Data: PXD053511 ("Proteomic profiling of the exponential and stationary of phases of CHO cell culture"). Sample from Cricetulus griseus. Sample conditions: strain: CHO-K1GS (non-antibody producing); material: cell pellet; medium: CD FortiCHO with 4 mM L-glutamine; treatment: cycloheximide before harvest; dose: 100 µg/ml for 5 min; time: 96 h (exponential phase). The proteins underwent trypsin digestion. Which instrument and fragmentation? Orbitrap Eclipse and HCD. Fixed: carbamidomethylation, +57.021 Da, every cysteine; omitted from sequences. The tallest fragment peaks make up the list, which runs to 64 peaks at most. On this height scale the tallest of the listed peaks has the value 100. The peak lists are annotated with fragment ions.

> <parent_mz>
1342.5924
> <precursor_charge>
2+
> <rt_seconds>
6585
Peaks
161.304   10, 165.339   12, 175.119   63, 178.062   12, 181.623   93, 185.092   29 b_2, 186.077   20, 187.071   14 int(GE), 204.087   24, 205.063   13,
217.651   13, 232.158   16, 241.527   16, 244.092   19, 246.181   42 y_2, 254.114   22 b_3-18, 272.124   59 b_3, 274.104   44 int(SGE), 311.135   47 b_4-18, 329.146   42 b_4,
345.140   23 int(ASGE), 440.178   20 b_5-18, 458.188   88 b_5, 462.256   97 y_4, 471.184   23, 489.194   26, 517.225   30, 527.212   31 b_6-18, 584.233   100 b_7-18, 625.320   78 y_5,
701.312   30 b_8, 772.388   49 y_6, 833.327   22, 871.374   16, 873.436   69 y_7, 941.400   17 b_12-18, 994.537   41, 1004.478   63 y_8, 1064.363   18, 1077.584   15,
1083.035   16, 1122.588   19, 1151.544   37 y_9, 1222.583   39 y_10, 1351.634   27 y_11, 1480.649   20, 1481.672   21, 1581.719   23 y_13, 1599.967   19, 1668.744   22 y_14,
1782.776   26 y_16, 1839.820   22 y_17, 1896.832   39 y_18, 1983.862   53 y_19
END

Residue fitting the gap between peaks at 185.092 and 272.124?
A residue mass of 87.032, that of serine (S), matches the observed gap of 87.032.

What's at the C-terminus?
The residue is lysine (K).

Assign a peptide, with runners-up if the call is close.
[+42.0106]-AASGESGVSGGGGSTEEAFMTFYSEVK
Chance of being right: 99%
Other possibilities: none close

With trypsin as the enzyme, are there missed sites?
No missed sites.

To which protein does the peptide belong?
DnaJ homolog subfamily C member 8 (Dnajc8, A0A9J7JFJ1), residues 2 to 28.

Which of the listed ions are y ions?
y2, y4, y5, y6, y7, y8, y9, y10, y11, y13, y14, y16, y17, y18 and y19.

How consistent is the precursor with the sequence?
A theoretical m/z of 1342.5871 puts the error at +4.0 ppm.